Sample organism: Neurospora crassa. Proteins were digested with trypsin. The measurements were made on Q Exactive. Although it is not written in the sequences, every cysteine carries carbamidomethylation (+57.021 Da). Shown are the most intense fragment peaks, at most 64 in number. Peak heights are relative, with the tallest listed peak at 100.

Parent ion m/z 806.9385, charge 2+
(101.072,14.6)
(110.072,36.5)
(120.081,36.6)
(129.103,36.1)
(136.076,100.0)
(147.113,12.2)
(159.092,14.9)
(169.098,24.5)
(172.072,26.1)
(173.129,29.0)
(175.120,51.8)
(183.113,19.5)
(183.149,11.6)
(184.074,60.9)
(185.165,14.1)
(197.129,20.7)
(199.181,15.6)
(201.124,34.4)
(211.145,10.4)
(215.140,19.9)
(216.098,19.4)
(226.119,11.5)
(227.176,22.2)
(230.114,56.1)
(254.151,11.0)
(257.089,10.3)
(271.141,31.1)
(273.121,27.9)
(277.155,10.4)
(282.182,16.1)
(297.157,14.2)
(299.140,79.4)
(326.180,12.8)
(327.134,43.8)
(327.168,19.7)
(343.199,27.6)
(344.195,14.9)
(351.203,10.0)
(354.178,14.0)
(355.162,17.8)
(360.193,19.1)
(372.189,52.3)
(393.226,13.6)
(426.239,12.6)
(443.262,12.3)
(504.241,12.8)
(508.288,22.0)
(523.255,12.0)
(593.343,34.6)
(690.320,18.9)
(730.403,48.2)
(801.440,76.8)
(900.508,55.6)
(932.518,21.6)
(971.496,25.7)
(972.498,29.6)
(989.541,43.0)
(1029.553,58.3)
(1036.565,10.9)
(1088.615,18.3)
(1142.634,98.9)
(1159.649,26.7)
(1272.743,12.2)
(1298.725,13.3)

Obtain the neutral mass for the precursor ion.
1611.862 Da, i.e. (m/z − 1.00728) × 2.

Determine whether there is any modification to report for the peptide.
The answer is no.

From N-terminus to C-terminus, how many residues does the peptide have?
15 residues in total.

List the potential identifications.
VTNGVLEVAHSIFAR
Assignment confidence: fairly confident, 90%

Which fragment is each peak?
y1 at 175.120, y3 at 393.226, y5 at 593.343, y6 at 730.403, y7 at 801.440, y8 at 900.508, y9 at 1029.553, y10 at 1142.634, y12 at 1298.725, b2 at 201.124, b4 at 372.189, b2-H2O at 183.113, b3-H2O at 297.157, b4-H2O at 354.178, b4-NH3 at 355.162, a2 at 173.129, a4 at 344.195, internal NGV at 271.141, internal TNG at 273.121, immonium H at 110.072, immonium F at 120.081

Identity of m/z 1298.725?
The annotation at m/z 1298.725 is y12, which stands for the last 12 residues (GVLEVAHSIFAR), charge 1+.

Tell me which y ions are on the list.
y1, y3, y5, y6, y7, y8, y9, y10 and y12.